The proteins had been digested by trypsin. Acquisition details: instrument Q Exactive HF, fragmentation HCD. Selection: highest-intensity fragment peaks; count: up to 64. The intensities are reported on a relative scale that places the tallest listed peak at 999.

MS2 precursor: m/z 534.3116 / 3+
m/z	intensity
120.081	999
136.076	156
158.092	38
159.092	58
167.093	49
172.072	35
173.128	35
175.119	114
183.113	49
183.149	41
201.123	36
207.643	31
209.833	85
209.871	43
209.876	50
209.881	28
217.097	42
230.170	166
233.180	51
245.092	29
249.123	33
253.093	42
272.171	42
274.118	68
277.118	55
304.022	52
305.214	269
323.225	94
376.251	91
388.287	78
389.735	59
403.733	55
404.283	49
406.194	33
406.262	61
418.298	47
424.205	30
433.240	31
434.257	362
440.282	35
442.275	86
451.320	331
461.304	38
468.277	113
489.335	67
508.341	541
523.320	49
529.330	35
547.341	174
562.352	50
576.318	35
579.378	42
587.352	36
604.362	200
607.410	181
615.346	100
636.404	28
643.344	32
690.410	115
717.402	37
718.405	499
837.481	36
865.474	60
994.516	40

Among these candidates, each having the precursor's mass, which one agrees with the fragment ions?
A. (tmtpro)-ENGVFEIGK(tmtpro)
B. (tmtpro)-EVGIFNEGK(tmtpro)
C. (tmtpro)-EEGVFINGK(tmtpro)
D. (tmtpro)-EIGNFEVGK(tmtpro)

Option D, (tmtpro)-EIGNFEVGK(tmtpro). How many b and y ions match? 3 for A, 3 for B, 3 for C and 9 for D.

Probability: 99%
Interpreted peaks:
120.08 → imm F
172.07 → internal GN
249.12 → internal FE-CO
277.12 → internal FE
305.21 → cleaved tag
406.26 → a1
434.26 → b1
451.32 → y1
508.34 → y2
529.33 → b2-H2O
547.34 → b2
604.36 → b3
607.41 → y3
690.41 → a4
718.41 → b4
837.48 → a5
865.47 → b5
994.52 → b6